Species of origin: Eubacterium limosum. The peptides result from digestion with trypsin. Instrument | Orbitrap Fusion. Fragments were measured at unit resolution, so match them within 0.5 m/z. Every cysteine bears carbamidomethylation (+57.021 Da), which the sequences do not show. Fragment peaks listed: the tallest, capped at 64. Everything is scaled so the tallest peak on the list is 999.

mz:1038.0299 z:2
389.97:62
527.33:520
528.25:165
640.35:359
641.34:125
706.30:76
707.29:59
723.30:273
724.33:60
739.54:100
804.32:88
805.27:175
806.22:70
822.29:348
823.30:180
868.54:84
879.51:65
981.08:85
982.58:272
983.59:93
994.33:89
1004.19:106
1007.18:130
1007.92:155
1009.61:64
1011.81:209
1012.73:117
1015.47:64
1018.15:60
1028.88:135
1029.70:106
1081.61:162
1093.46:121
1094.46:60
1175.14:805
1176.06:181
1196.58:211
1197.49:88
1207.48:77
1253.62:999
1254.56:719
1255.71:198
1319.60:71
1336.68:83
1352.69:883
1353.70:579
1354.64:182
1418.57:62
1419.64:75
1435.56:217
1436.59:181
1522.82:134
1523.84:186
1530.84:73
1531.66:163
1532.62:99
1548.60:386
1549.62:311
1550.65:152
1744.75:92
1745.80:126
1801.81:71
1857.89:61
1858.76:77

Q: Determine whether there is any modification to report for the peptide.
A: No, there is none to report.

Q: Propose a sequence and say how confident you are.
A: {"NCDYGIVGDVNEVLPVLAK": "confident"}

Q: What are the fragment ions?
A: 389.97: b3; 527.33: y5; 528.25: y5 M+1; 640.35: y6; 641.34: y6 M+1; 706.30: b6-NH3; 723.30: b6; 724.33: b6 M+1; 739.54: y7; 804.32: b7-H2O; 805.27: b7-NH3; 806.22: b7-NH3 M+1; 822.29: b7; 823.30: b7 M+1; 868.54: y8; 879.51: b8; 981.08: y18^2+; 982.58: y9; 983.59: y9 M+1; 994.33: b9; 1028.88: precursor-H2O^2+; 1081.61: y10; 1093.46: b10; 1094.46: b10 M+1; 1196.58: y11; 1197.49: y11 M+1; 1207.48: b11; 1253.62: y12; 1254.56: y12 M+1; 1319.60: b12-NH3; 1352.69: y13; 1353.70: y13 M+1; 1418.57: b13-NH3; 1435.56: b13; 1436.59: b13 M+1; 1522.82: y15; 1531.66: b14-NH3; 1532.62: b14-NH3 M+1; 1548.60: b14; 1549.62: b14 M+1; 1744.75: b16; 1857.89: b17; 1858.76: b17 M+1

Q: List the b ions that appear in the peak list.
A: b3, b6, b7, b8, b9, b10, b11, b13, b14, b16 and b17.

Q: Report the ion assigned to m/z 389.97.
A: Ion: b3. m/z: 389.97. Corresponds to the first 3 residues (NCD), charge 1+.

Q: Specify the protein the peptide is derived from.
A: Acyl-CoA dehydrogenase (mmgC, A0A6N3GFS8), residues 540 to 558; number of other genes with the same peptide: 1.